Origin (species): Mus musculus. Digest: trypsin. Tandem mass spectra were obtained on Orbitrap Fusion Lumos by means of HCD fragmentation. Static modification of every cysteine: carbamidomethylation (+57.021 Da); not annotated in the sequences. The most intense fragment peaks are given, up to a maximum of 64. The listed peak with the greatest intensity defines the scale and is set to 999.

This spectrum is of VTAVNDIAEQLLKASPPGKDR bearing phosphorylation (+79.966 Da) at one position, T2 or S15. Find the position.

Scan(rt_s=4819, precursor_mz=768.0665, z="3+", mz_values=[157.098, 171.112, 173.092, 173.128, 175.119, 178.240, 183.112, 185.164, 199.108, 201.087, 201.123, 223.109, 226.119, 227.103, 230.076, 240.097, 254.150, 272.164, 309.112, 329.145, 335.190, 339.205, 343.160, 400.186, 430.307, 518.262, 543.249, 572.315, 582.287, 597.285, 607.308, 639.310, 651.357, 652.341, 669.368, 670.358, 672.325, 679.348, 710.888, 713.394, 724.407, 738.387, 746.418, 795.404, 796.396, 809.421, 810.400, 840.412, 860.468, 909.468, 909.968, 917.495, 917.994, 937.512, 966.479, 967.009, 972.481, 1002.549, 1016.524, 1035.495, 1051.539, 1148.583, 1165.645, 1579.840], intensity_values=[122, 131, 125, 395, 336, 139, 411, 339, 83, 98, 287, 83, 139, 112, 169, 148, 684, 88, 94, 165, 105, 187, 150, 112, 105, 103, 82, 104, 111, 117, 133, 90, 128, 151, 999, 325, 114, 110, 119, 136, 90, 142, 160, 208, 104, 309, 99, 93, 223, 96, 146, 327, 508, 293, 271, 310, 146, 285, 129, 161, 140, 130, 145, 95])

The site is S15, that is, VTAVNDIAEQLLKAS[Phospho]PPGKDR. Compatible with b2 at 201.123, y14 2+ at 795.404 and y17 2+ at 966.479: S15. Not compatible: T2.

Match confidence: 99%
Peak identities:
internal-AV 171.11
internal-TA 173.09
a2 173.13
y1 175.12
b2-H2O 183.11
internal-AE 201.09
b2 201.12
internal-ND 230.08
b3-H2O 254.15
b3 272.16
internal-VND 329.15
y6 2+ 335.19
internal-NDI 343.16
internal-AVND 400.19
y9 2+ 518.26
y5 572.32
b6-H2O 582.29
y6-H2O 651.36
y6-NH3 652.34
y6 669.37
y13-H3PO4 2+ 710.89
b7 713.39
y7-H3PO4 738.39
y14-H3PO4 2+ 746.42
y14 2+ 795.40
y8-H3PO4 809.42
y16-H3PO4 2+ 860.47
y16 2+ 909.47
y16 2+ isotope 909.97
y17-H3PO4 2+ 917.50
y17-H3PO4 2+ isotope 917.99
y9-H3PO4 937.51
y17 2+ 966.48
y19-H3PO4 2+ 1002.55
y9 1035.50
y19 2+ 1051.54
y10 1148.58